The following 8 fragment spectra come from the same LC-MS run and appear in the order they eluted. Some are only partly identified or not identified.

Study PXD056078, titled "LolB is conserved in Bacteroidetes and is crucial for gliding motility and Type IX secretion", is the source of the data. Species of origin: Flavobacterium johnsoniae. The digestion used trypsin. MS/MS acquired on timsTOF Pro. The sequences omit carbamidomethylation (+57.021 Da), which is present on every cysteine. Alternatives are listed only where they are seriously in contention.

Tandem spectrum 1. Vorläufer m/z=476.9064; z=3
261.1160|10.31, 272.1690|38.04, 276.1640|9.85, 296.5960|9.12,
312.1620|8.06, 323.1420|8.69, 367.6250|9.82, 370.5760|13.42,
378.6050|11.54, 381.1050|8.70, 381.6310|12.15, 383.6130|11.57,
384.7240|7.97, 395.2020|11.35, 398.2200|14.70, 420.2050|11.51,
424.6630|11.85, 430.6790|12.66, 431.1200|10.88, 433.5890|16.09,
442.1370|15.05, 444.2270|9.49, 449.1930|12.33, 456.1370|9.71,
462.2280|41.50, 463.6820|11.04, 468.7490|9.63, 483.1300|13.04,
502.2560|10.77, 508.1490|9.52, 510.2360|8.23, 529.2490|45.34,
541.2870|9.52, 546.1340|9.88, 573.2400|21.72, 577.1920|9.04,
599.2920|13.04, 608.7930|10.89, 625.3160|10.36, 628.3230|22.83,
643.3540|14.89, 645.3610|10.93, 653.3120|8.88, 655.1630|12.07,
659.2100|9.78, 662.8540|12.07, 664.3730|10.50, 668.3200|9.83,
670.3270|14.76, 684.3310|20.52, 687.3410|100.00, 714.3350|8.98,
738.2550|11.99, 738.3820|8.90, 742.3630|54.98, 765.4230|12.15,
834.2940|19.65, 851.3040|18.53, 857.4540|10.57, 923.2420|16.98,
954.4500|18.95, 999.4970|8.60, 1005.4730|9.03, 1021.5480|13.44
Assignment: GREWVNPQGETR
Estimated confidence: near certain, 99%
Runners-up: none found
Backbone bonds with an ion: 6 of 11 | Stretches of unproven order: G1-W4, G9-E10, T11-R12
Annotation:
- 276.16: y(2)
- 462.23: y(4)
- 687.34: y(6)
- 529.25: b(4)
- 628.32: b(5)
- 742.36: b(6)
- 420.21: b(7)^2
- 444.23: y(4)-H2O
- 670.33: y(6)-NH3
- 599.29: y(10)-H2O^2

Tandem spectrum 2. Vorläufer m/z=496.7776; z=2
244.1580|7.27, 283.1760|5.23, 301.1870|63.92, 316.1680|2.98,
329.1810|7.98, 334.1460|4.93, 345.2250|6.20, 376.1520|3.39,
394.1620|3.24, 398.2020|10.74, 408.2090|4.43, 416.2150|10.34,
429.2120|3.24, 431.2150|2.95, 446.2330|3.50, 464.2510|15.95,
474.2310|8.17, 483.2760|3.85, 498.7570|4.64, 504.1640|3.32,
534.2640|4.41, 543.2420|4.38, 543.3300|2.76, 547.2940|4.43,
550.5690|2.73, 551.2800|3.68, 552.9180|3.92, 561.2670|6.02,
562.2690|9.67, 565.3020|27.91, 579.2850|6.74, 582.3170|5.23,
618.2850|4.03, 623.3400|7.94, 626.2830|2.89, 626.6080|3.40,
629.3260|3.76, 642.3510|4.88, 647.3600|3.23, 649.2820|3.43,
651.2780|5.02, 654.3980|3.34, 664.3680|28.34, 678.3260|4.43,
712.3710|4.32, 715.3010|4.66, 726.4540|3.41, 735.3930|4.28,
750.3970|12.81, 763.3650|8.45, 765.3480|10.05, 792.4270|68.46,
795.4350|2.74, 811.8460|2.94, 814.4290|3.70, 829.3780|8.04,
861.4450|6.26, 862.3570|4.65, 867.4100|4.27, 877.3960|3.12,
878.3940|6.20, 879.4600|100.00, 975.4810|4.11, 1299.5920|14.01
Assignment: ISGAVTYPGK
Estimated confidence: near certain, 99%
Runners-up: none found
Backbone bonds with an ion: 6 of 9 | Stretches of unproven order: G3-A4, P8-K10
Annotation:
- 301.19: y(3)
- 464.25: y(4)
- 565.30: y(5)
- 664.37: y(6)
- 792.43: y(8)
- 879.46: y(9)
- 329.18: b(4)
- 283.18: y(3)-H2O
- 547.29: y(5)-H2O
- 861.45: y(9)-H2O

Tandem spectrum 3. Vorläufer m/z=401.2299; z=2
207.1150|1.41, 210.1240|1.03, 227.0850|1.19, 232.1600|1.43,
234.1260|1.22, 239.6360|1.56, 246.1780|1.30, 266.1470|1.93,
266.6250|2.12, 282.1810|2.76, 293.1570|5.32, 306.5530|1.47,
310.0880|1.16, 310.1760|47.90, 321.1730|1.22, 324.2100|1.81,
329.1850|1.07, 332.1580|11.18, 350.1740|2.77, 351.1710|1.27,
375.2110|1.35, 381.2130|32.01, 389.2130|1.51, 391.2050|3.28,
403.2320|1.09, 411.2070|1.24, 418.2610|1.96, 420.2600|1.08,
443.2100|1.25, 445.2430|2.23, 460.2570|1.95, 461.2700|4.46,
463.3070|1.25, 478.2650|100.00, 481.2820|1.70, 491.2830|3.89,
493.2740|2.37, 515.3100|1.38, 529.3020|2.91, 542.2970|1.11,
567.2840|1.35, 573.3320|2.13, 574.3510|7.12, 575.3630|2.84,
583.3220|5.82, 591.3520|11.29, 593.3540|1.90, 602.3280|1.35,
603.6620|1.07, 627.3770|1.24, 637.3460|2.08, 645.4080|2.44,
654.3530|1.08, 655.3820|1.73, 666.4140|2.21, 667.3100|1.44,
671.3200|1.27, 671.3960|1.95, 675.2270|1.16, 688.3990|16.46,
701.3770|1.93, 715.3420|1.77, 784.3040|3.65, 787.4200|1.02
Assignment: [-17.0265]-QVLPAYK
Estimated confidence: near certain, 99%
Runners-up: none found
Backbone bonds with an ion: 4 of 6 | Stretches of unproven order: Q1-V2, Y6-K7
Annotation:
- 310.18: y(2)
- 381.21: y(3)
- 478.27: y(4)
- 239.64: y(4)^2
- 591.35: y(5)
- 460.26: y(4)-H2O
- 403.23: b(4)-H2O
- 282.18: int. LPA
- 332.16: int. PAY
- 445.24: int. LPAY

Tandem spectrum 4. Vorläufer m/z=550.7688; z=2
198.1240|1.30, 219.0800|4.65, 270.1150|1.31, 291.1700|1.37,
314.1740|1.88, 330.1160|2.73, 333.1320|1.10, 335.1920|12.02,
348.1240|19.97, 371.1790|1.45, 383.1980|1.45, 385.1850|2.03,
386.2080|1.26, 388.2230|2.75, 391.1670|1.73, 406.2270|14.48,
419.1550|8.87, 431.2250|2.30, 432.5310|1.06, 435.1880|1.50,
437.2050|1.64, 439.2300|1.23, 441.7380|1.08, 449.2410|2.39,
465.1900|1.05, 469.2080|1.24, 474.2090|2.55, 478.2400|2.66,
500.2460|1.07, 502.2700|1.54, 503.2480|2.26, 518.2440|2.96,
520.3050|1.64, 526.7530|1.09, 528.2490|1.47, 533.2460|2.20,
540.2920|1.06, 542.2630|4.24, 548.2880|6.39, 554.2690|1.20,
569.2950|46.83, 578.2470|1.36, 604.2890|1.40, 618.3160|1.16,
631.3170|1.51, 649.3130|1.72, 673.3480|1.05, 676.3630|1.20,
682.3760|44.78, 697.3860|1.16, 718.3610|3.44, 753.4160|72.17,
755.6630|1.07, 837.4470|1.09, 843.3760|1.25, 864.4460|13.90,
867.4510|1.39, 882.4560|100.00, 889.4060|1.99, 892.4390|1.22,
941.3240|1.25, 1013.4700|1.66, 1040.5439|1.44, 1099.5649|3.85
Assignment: SMEAIYATSK
Estimated confidence: near certain, 99%
Runners-up: none found
Backbone bonds with an ion: 6 of 9 | Stretches of unproven order: S1-M2, T8-K10
Annotation:
- 335.19: y(3)
- 406.23: y(4)
- 569.30: y(5)
- 682.38: y(6)
- 753.42: y(7)
- 882.46: y(8)
- 441.74: y(8)^2
- 219.08: b(2)
- 348.12: b(3)
- 419.16: b(4)
- 388.22: y(4)-H2O
- 864.45: y(8)-H2O
- 330.12: b(3)-H2O
- 391.17: a(4)
- 542.26: parent-NH3^2
- 449.24: int. IYAT

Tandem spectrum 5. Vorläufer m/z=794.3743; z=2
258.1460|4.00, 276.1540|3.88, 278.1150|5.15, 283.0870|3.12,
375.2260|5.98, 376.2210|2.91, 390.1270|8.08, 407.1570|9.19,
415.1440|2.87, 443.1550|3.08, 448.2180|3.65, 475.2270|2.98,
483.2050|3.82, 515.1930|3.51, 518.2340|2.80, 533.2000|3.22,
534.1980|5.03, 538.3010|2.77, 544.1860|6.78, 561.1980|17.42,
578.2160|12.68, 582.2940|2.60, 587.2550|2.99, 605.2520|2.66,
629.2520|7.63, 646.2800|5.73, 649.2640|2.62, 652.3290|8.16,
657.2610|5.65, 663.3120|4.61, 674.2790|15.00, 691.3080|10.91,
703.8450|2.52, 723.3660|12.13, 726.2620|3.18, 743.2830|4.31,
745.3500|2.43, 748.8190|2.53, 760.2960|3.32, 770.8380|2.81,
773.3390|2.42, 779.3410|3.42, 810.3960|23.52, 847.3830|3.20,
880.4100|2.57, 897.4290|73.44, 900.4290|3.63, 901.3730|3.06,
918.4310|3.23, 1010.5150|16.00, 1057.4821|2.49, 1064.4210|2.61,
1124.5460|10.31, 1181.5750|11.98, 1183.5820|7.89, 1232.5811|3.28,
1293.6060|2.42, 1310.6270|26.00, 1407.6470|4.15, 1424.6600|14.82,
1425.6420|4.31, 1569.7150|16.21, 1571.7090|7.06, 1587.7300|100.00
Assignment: YNEGNLSSANYVEK
Estimated confidence: near certain, 99%
Runners-up: none found
Backbone bonds with an ion: 11 of 13 | Stretches of unproven order: N10-Y11, E13-K14
Annotation:
- 276.15: y(2)
- 375.23: y(3)
- 652.33: y(5)
- 723.37: y(6)
- 810.40: y(7)
- 897.43: y(8)
- 1010.52: y(9)
- 1124.55: y(10)
- 1181.58: y(11)
- 1310.63: y(12)
- 1424.66: y(13)
- 278.12: b(2)
- 407.16: b(3)
- 578.22: b(5)
- 691.31: b(6)
- 258.15: y(2)-H2O
- 880.41: y(8)-NH3
- 582.29: y(11)-H2O^2
- 1293.61: y(12)-NH3
- 1407.65: y(13)-NH3
- 703.85: y(13)-H2O^2
- 390.13: b(3)-NH3
- 561.20: b(5)-NH3
- 674.28: b(6)-NH3
- 663.31: a(6)
- 1587.73: parent
- 448.22: int. ANYV

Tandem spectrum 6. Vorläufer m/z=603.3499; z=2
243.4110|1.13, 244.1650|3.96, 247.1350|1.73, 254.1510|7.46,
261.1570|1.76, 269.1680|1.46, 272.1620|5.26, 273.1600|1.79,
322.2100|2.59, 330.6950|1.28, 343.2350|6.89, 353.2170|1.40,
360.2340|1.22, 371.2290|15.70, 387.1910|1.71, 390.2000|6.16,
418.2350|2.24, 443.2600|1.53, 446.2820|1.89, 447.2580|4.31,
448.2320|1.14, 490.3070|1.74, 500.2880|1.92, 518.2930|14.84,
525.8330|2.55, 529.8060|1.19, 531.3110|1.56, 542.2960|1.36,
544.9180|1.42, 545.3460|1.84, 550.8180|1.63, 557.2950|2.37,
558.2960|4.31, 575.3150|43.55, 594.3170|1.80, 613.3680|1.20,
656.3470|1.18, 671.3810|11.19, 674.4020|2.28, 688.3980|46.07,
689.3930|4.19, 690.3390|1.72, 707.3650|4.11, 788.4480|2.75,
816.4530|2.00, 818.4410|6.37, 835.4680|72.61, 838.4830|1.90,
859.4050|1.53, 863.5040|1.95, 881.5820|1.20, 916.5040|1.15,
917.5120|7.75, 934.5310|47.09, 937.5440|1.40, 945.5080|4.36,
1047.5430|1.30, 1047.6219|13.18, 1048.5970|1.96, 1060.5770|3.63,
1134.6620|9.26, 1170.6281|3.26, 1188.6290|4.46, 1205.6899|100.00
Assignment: ASIVFIGKENK
Estimated confidence: near certain, 99%
Runners-up: none found
Backbone bonds with an ion: 9 of 10 | Stretches of unproven order: N10-K11
Annotation:
- 261.16: y(2)
- 390.20: y(3)
- 575.32: y(5)
- 835.47: y(7)
- 418.24: y(7)^2
- 934.53: y(8)
- 1047.62: y(9)
- 1134.66: y(10)
- 272.16: b(3)
- 371.23: b(4)
- 518.29: b(5)
- 688.40: b(7)
- 557.30: y(5)-H2O
- 558.30: y(5)-NH3
- 671.38: y(6)-NH3
- 818.44: y(7)-NH3
- 917.51: y(8)-NH3
- 254.15: b(3)-H2O
- 353.22: b(4)-H2O
- 500.29: b(5)-H2O
- 613.37: b(6)-H2O
- 244.17: a(3)
- 343.24: a(4)
- 1205.69: parent
- 447.26: int. SIVF

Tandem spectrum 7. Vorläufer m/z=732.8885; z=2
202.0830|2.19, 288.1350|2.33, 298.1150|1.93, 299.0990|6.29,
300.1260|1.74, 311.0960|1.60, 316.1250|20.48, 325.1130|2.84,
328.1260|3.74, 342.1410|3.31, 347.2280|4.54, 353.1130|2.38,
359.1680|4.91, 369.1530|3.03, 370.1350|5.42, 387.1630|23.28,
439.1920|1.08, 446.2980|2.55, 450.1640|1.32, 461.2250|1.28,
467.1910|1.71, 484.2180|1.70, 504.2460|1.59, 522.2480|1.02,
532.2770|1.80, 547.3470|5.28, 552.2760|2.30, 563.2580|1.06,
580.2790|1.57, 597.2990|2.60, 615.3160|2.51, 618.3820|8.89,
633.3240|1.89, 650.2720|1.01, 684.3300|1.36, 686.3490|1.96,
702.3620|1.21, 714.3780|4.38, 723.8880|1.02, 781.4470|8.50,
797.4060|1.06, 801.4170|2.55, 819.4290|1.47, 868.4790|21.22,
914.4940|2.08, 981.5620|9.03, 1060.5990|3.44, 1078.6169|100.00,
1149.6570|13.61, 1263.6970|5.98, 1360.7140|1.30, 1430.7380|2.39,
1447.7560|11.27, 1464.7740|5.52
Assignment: SNNAPISYATVSIK
Estimated confidence: toss-up, 50%
Runners-up: SNNAPISYATVSLK [toss-up, 50%]
I/L variants: identical fragment masses.
Annotation (first sequence):
- 347.23: y(3)
- 446.30: y(4)
- 547.35: y(5)
- 618.38: y(6)
- 781.45: y(7)
- 868.48: y(8)
- 981.56: y(9)
- 1078.62: y(10)
- 1149.66: y(11)
- 1263.70: y(12)
- 202.08: b(2)
- 316.13: b(3)
- 387.16: b(4)
- 484.22: b(5)
- 597.30: b(6)
- 684.33: b(7)
- 1060.60: y(10)-H2O
- 1360.71: y(13)-NH3
- 298.12: b(3)-H2O
- 299.10: b(3)-NH3
- 369.15: b(4)-H2O
- 370.14: b(4)-NH3
- 467.19: b(5)-NH3
- 580.28: b(6)-NH3
- 288.14: a(3)
- 359.17: a(4)
- 723.89: parent-H2O^2
- 1464.77: parent
- 532.28: int. PISYA
- 633.32: int. PISYAT

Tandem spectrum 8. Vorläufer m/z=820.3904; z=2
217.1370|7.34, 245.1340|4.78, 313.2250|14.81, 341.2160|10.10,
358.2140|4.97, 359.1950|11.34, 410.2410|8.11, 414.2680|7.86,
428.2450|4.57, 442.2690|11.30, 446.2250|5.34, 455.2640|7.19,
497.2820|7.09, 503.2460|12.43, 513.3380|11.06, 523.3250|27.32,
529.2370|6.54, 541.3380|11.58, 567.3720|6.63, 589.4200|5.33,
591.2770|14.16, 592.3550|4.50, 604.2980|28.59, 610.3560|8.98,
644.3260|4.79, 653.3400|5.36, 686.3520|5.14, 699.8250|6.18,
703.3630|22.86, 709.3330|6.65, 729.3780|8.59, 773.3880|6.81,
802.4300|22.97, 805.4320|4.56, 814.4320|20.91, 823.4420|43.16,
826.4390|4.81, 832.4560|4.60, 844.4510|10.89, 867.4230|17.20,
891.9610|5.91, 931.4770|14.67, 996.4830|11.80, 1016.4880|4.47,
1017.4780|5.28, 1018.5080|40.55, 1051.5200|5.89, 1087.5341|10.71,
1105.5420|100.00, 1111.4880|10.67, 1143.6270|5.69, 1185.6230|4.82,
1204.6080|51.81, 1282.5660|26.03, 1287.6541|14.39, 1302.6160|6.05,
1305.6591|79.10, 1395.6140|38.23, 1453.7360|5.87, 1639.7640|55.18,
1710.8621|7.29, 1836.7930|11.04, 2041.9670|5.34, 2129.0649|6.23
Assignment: MLIGNDEYLSEAER
Estimated confidence: very likely, 90%
Runners-up: none found
Backbone bonds with an ion: 6 of 13 | Stretches of unproven order: M1-L2, G4-N5, Y8-L9, S10-R14
Annotation:
- 591.28: y(5)
- 867.42: y(7)
- 996.48: y(8)
- 1111.49: y(9)
- 1282.57: y(11)
- 1395.61: y(12)
- 245.13: b(2)
- 358.21: b(3)
- 686.35: y(6)-H2O
- 217.14: a(2)
- 1639.76: parent